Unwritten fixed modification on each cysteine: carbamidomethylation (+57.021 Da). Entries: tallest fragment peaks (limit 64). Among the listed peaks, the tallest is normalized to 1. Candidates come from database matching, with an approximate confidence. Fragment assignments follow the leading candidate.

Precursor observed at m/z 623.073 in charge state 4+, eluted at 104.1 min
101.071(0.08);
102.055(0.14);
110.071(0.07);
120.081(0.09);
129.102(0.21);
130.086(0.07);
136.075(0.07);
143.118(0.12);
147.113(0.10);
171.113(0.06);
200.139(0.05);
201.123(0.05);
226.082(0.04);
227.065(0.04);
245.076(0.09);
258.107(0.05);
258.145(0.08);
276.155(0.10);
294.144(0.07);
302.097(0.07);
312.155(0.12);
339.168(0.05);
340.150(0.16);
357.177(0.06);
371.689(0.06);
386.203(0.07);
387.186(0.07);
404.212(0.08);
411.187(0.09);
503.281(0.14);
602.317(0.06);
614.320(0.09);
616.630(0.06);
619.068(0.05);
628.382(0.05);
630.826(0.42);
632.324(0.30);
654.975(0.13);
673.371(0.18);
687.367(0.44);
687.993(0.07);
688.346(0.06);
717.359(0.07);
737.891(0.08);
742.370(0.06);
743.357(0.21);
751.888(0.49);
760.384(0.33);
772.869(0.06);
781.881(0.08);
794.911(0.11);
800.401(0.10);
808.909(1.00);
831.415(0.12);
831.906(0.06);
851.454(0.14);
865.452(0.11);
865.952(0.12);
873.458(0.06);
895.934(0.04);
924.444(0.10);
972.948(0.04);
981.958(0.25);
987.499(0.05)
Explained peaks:
101.071	immonium Q
102.055	immonium E
120.081	immonium F
129.102	y1-H2O
130.086	y1-NH3
143.118	internal IG-CO
147.113	y1
171.113	internal IG
258.107	internal QE
258.145	y2-H2O
276.155	y2
339.168	internal IEN-H2O
357.177	internal IEN
371.689	y6-H2O++
386.203	y3-H2O
387.186	y3-NH3
404.212	y3
503.281	y4
602.317	b12++
630.826	b13++
632.324	y5
687.367	b14++
742.370	y6-H2O
743.357	y6-NH3
751.888	b15++
760.384	y6
800.401	b16-NH3++
808.909	b16++
865.452	b17++
865.952	b17++ isotope
Putative peptide: SGPFGSRRSSAIGIENIQEVQEK
Match probability: 99%
Not ruled out: n/a
Modifications: none; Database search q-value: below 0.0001; Protein: Rap1 GTPase-activating protein 1 (RAP1GAP, P47736); Position in protein: 490-512; Observed mass: 2488.263 Da

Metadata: Sample organism: Homo sapiens. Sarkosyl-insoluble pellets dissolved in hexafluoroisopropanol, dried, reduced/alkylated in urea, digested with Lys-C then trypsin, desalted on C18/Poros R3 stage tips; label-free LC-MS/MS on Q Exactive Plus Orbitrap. Experimental condition: material: brain; extract: sarkosyl-insoluble fraction; clinical group: Parkinson's disease; method: label-free LC-MS/MS, Q Exactive Plus. Peptides were produced with trypsin as the protease. The spectra were recorded with HCD fragmentation.